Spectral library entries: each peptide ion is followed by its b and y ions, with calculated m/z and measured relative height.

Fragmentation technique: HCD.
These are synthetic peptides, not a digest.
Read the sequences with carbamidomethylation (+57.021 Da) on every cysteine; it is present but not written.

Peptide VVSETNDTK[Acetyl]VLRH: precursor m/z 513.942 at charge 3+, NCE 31
156.077	23	y1
199.144	31	b2
286.176	37	b3
312.178	20	y2
398.245	5	y6^2
425.262	21	y3
455.759	3	y7^2
512.780	10	y8^2
524.330	18	y4
558.283	1	b10^2
563.304	41	y9^2
627.826	10	y10^2
671.341	100	y11^2
694.436	15	y5
720.876	15	y12^2
795.484	24	y6
910.510	16	y7
1024.553	15	y8
1125.601	15	y9

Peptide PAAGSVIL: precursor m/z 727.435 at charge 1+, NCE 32
169.097	42	b2
240.134	56	b3
245.186	11	y2
297.156	98	b4
384.188	95	b5
483.256	100	b6
559.345	4	y6
596.340	46	b7

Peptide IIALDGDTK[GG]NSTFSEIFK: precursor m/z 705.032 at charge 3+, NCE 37
147.113	38	y1
204.136	2	y3^2
227.175	100	b2
294.181	93	y2
298.213	42	b3
407.265	29	y3
536.308	15	y4
623.340	40	y5
657.838	4	y10^2
708.362	7	y11^2
770.408	28	y6
794.386	5	y13^2
871.456	26	y7
943.960	3	y16^2
958.488	37	y8
1072.531	47	y9
1314.669	9	y10
1415.717	7	y11
1702.792	3	y14

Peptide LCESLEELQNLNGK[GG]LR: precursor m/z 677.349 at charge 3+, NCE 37
175.119	21	y1
274.122	28	b2
288.203	15	y2
294.185	2	y4^2
403.165	12	b3
490.197	11	b4
530.341	7	y3
587.362	46	y4
603.281	4	b5
701.405	100	y5
732.323	9	b6
814.489	43	y6
861.366	13	b7
928.532	74	y7
974.450	2	b8
1056.591	35	y8
1169.675	14	y9
1298.718	10	y10
1427.760	5	y11

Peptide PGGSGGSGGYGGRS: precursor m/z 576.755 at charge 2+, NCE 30
155.081	33	b2
212.103	30	b3
299.135	23	b4
356.156	16	b5
413.178	6	b6
596.279	24	y6
653.300	31	y7
740.332	39	y8
797.354	74	y9
854.375	55	y10
941.407	40	y11
998.429	100	y12
1055.450	16	y13

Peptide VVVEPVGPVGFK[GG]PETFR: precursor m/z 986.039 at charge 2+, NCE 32
175.119	6	y1
199.144	65	b2
298.213	28	b3
322.187	3	y2
423.235	8	y3
427.255	14	b4
524.308	5	b5
548.283	3	y8^2
623.376	3	b6
646.343	19	y10^2
649.330	54	y5
674.854	32	y11^2
724.388	5	y12^2
772.915	57	y13^2
837.436	6	y14^2
891.468	22	y6
1038.537	18	y7
1095.558	69	y8
1194.627	11	y9
1291.679	64	y10
1348.701	77	y11
1447.769	17	y12
1544.822	100	y13
1673.865	8	y14
1772.933	3	y15

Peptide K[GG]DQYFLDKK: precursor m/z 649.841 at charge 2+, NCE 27
147.113	35	y1
275.208	100	y2
358.172	45	b2
390.235	37	y3
471.258	1	y7^2
486.231	24	b3
503.319	32	y4
528.772	3	y8^2
649.294	45	b4
796.362	28	b5
813.451	38	y6
909.446	28	b6
941.509	59	y7
1024.473	61	b7
1056.536	44	y8
1152.568	15	b8

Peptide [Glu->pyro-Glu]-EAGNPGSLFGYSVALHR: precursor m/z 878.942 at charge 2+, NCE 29
175.119	23	y1
183.076	2	b2
312.178	31	y2
354.141	60	b4
425.262	18	y3
451.194	10	b5
496.299	28	y4
508.215	41	b6
525.280	2	y9^2
581.822	1	y10^2
595.247	21	b7
595.367	12	y5
625.338	3	y11^2
653.849	2	y12^2
682.399	34	y6
702.375	100	y13^2
708.331	5	b8
759.397	2	y14^2
845.463	17	y7
855.400	4	b9
902.484	73	y8
912.421	3	b10
1049.553	70	y9
1075.484	1	b11
1162.637	28	y10
1249.669	16	y11
1306.690	10	y12
1403.743	17	y13

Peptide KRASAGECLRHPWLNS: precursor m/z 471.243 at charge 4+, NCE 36
106.050	32	y1
220.093	15	y2
285.203	1	b2
333.177	3	y3
350.690	4	b7^2
377.201	31	b10^3
422.888	28	b11^3
430.706	3	b8^2
455.238	10	y7^2
517.265	43	b13^3
519.256	2	y4
554.960	14	b14^3
565.298	45	b10^2
571.331	4	b6
585.290	4	y15^3
592.974	7	b15^3
616.309	4	y5
633.828	100	b11^2
682.354	10	b12^2
700.374	4	b7
775.394	11	b13^2